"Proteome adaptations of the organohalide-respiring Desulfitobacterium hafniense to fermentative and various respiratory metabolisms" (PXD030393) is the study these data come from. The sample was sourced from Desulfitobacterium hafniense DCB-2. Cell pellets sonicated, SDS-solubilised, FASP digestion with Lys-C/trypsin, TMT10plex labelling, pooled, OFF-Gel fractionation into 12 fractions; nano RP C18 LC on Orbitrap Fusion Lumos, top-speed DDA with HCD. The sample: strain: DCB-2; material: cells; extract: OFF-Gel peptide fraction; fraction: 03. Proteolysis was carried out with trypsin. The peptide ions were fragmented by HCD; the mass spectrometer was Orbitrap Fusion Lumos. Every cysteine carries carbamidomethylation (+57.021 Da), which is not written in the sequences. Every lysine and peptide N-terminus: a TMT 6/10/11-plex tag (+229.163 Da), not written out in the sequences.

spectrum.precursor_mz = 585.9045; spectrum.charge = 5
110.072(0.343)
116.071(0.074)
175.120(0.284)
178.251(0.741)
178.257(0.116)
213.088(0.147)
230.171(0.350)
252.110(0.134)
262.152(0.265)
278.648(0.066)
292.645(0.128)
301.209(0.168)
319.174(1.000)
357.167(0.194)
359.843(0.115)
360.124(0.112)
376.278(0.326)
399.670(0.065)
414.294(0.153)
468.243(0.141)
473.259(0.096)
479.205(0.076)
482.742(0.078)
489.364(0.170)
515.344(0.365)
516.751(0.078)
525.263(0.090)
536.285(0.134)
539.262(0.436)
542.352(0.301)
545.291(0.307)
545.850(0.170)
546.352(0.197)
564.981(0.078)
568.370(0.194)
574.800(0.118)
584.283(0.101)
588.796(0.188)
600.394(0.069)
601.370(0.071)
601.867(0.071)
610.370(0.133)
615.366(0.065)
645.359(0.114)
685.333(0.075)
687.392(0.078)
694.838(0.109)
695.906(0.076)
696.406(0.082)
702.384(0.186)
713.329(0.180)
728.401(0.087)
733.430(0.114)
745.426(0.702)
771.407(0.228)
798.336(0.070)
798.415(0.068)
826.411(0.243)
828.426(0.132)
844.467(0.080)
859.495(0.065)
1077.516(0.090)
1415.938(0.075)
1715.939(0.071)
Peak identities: b7^2 (539.26), whole tag (230.17), imm H (110.07), y1 (376.28), b5 (826.41), y5^2+i (546.35), b4^2 (357.17), b8^2 (588.80), b4 (713.33), y5^2 (545.85), y2 (489.36), y6^2 (610.37), b3^2 (292.65), b7^3 (359.84), y4 (733.43), int PDM[Oxidation] (360.12), b10^2 (694.84), b3 (584.28), b7 (1077.52), y8^2+i (696.41), y8-NH3^2 (687.39), y8^2 (695.91), a4 (685.33), y3-H2O (600.39), a5 (798.42)
First choice: GCHELHNVPDM[Oxidation]GNEKDEIK
Probability: 99%
Other possibilities: none close
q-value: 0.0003
Precursor neutral mass: 2924.486 Da
Order not fixed by the main ion series: G1-H3, H6-N7, P9-D10, G12-N13, D16-E17